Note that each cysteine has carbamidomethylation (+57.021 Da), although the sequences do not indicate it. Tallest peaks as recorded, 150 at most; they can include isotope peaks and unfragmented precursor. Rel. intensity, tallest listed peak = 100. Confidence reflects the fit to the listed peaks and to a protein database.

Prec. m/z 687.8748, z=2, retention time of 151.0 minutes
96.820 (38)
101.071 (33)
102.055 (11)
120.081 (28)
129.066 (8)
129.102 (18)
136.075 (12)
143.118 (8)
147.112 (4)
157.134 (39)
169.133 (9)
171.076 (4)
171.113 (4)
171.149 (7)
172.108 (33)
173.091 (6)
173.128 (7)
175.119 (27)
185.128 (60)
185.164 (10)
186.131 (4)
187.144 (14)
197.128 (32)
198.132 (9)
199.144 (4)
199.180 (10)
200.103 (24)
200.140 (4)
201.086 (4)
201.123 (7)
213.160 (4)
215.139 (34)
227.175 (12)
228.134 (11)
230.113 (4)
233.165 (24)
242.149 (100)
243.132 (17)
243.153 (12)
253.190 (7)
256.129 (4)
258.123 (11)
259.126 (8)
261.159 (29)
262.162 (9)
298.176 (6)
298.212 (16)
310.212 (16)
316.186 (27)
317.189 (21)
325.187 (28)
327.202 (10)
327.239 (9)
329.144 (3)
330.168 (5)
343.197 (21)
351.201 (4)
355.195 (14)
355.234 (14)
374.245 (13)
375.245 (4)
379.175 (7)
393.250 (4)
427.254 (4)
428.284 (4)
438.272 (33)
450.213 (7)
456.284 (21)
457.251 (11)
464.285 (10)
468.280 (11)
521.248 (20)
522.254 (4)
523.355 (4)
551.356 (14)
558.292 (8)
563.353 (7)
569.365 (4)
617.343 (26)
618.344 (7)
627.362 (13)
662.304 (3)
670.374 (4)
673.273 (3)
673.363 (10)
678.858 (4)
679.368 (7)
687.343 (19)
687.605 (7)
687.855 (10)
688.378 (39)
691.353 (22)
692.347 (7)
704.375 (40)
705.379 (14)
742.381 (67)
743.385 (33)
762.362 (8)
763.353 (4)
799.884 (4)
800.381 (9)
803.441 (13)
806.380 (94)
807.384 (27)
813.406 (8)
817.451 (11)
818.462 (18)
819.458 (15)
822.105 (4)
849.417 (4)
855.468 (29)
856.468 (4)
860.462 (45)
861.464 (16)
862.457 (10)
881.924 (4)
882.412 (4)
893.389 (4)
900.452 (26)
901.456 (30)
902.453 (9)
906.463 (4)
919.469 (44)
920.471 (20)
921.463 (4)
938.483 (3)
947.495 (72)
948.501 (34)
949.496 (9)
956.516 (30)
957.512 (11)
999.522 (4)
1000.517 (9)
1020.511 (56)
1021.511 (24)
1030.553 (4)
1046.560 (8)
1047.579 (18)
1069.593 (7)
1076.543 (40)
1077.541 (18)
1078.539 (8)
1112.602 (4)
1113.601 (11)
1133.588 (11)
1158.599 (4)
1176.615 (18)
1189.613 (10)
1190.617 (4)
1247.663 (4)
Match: GALLTLN(+0.98)GIAAGM(+15.99)R
How sure: 0.99
Elemental formula: C58H103N17O19S; Theoretical neutral mass: 1373.7337 Da; Precursor error: +1.0 ppm; Intensity explained: 36%; Backbone bonds with an ion: 10 of 13; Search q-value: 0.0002; Residues the ladder does not order: G1-A2, G8-I9, G12-M13
What each peak is: 101.071 = a_2, 129.066 = b_2, 175.119 = y_1, 200.103 = internal AAG, 242.149 = b_3, 243.153 = b_3 iso1, 298.212 = internal ALL, 327.239 = a_4, 330.168 = internal TLN(+0.98), 355.234 = b_4, 379.175 = y_3, 428.284 = a_5, 438.272 = b_5-H2O, 450.213 = y_4, 456.284 = b_5, 457.251 = y_5-CH4SO, 521.248 = y_5, 522.254 = y_5 iso1, 551.356 = b_6-H2O, 558.292 = y_11-H2O²⁺, 569.365 = b_6, 679.368 = precursor-NH3²⁺, 691.353 = y_7, 742.381 = y_8-CH4SO, 743.385 = y_8-CH4SO iso1, 806.380 = y_8, 807.384 = y_8 iso1, 855.468 = y_9-CH4SO, 856.468 = y_9-CH4SO iso1, 919.469 = y_9, 920.471 = y_9 iso1, 956.516 = y_10-CH4SO, 957.512 = y_10-CH4SO iso1, 1020.511 = y_10, 1021.511 = y_10 iso1, 1069.593 = y_11-CH4SO, 1133.588 = y_11

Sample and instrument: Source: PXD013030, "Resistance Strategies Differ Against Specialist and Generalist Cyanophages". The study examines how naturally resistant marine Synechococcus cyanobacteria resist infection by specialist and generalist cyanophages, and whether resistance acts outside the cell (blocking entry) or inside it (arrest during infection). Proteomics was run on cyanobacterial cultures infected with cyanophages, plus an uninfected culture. Sample details: organism: Synechococcus; treatment: uninfected. Proteins were subjected to digestion with trypsin. Note that the data were acquired on Q Exactive with HCD fragmentation.